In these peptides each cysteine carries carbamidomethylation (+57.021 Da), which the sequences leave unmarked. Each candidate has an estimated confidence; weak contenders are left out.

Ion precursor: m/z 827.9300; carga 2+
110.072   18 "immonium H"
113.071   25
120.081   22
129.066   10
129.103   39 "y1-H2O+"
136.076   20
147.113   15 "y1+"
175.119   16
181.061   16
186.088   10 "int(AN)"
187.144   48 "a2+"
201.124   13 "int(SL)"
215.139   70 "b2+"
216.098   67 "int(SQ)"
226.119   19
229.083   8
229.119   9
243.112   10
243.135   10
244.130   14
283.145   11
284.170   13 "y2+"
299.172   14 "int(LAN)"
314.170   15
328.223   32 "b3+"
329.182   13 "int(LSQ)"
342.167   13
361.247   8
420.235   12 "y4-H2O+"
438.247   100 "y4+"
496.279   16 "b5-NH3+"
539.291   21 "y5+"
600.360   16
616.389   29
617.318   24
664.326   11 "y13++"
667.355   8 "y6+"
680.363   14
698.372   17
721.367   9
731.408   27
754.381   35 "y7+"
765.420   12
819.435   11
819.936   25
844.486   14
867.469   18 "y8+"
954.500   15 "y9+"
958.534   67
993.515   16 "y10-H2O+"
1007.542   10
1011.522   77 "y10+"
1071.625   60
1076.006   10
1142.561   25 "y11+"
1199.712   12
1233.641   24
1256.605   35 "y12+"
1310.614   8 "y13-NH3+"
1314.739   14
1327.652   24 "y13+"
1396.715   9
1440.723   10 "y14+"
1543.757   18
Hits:
- TLLANMGSLSQTPGHK - confident
Mods: none; Molecular formula: C70H119N21O23S; Calculated mass: 1653.8508 Da; Mass error: -3.3 ppm; Explained intensity: 55%; Bonds covered: 13 of 15; From protein: Ataxin-1 (ATXN1, P54253); Position in protein: 179-194; Precursor neutral mass: 1653.845 Da; Order not fixed by the main ion series: T1-L2, P13-G14

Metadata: Sample organism: Homo sapiens. Fragmentation: HCD.